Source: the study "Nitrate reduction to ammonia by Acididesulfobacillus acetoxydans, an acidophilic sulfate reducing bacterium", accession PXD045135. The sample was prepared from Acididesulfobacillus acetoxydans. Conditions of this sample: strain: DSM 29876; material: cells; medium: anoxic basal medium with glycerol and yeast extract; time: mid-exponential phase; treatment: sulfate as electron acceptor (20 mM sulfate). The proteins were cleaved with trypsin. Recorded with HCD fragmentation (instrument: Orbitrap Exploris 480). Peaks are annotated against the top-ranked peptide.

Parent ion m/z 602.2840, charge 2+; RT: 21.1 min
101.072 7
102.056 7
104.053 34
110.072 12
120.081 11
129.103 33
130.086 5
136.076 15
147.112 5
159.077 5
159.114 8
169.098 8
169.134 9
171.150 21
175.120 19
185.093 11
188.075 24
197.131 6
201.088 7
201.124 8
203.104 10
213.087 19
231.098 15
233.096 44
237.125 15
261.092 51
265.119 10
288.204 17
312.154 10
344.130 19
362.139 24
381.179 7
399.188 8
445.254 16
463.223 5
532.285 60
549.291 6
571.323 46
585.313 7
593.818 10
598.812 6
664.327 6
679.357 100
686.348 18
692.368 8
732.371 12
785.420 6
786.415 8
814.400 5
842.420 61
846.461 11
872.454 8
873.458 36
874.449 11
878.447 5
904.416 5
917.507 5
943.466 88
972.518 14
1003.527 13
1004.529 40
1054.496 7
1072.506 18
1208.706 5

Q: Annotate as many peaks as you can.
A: 175.120 is y(1) +R | 445.254 is y(4) +GNV | 532.285 is y(5) +S | 679.357 is y(6) +F | 842.420 is y(7) +Y | 943.466 is y(8) +T | 1072.506 is y(9) +E | 261.092 is b(2) +ME | 362.139 is b(3) +T | 1054.496 is y(9)-H2O | 344.130 is b(3)-H2O | 233.096 is a(2) | 237.125 is int(TY-CO) | 265.119 is int(TY) | 102.056 is immonium E | 104.053 is immonium M | 120.081 is immonium F | 136.076 is immonium Y

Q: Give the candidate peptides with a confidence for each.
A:
* METYFSGNVR, probability 99%
Likely also present: ETVSVDPADLR/2 at m/z 601.31, with 231.098 is b(2) | 288.204 is y(2) | 571.323 is y(5) | 686.348 is y(6) | 785.420 is y(7) | 872.454 is y(8)